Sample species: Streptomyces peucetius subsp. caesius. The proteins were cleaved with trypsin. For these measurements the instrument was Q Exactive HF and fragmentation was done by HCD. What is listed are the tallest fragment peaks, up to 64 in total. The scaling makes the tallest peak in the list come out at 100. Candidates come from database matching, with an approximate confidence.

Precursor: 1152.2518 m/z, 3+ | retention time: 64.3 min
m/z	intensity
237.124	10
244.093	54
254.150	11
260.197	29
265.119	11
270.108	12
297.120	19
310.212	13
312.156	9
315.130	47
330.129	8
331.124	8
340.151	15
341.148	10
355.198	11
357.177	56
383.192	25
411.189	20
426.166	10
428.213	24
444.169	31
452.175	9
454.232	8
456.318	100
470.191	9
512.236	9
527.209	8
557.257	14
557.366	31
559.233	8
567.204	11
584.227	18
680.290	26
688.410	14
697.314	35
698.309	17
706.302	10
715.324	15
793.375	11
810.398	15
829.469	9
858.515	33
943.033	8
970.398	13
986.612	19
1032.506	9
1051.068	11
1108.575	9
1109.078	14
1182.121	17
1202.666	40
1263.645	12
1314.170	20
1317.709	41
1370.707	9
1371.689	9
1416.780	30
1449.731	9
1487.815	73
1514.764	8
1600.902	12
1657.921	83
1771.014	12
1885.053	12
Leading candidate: INEAEGTITYFDSENIGIAVDSEKGLMTPVIK (0.99)
Elemental formula: C152H244N36O53S
Calculated mass: 3453.7225 Da
Precursor error: +3.2 ppm
Intensity explained: 79%
Bond coverage: 23 of 31
Protein match: Dihydrolipoamide acetyltransferase component of pyruvate dehydrogenase complex (sucB, A0ABY6I6W8)
Location: 450-481
Neutral mass: 3453.734 Da
Order not fixed by the main ion series: I1-E3, G6-T7, S13-E14, S22-E23, G25-L26, P29-V30, I31-K32
Fragment annotation: 260.20 = y_2; 456.32 = y_4; 557.37 = y_5; 688.41 = y_6; 858.52 = y_8; 986.61 = y_9; 1202.67 = y_11; 1317.71 = y_12; 1416.78 = y_13; 1487.82 = y_14; 1600.90 = y_15; 1657.92 = y_16; 829.47 = y_16++; 1771.01 = y_17; 1885.05 = y_18; 943.03 = y_18++; 1051.07 = y_20++; 1108.58 = y_21++; 1182.12 = y_22++; 1263.65 = y_23++; 1314.17 = y_24++; 1370.71 = y_25++; 1449.73 = y_27++; 357.18 = b_3; 428.21 = b_4; 557.26 = b_5; 715.32 = b_7; 340.15 = b_3-NH3; 411.19 = b_4-NH3; 697.31 = b_7-H2O; 698.31 = b_7-NH3; 810.40 = b_8-H2O; 237.12 = int(TY-CO); 244.09 = int(NE); 265.12 = int(TY); 297.12 = int(NEA-H2O); 310.21 = int(PVI); 315.13 = int(NEA); 330.13 = int(EAE); 331.12 = int(SEN); 426.17 = int(YFD); 1109.08 = y_21++ isotope